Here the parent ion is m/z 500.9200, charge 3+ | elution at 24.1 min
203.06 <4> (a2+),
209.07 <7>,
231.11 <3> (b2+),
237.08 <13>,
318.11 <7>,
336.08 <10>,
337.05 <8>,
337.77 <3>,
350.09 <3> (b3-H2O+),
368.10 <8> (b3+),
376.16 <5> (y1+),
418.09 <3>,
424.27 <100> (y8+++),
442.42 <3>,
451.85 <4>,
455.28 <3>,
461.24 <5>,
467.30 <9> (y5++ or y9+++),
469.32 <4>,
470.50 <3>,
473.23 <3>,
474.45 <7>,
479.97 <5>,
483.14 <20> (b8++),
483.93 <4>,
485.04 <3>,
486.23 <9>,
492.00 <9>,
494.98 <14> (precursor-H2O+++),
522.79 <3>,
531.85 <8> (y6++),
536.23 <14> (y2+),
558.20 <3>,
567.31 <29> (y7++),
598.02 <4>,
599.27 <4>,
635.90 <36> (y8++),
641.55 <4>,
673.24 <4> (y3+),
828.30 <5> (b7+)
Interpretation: TEHAEFLHC[Carbamidomethyl]K[TMT6plex], secure, 99%
PTMs: carbamidomethylation on C9 and a TMT 6/10/11-plex tag on K10; Elemental formula: C63[13C]4H102N17[15N]O19S; Calculated mass: 1499.7394 Da; Precursor error: -0.8 ppm; Share of listed intensity explained: 67%; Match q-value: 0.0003; Protein match: Dynamin-2 (DNM2, P50570); Stretches of unproven order: T1-E2, E5-L7

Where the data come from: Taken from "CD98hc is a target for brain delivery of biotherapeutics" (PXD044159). Source species: Homo sapiens. Proteins were digested with trypsin. Fragment spectra were generated by CID and measured on Orbitrap Fusion. The fragment scans are low resolution (about ±0.5 m/z).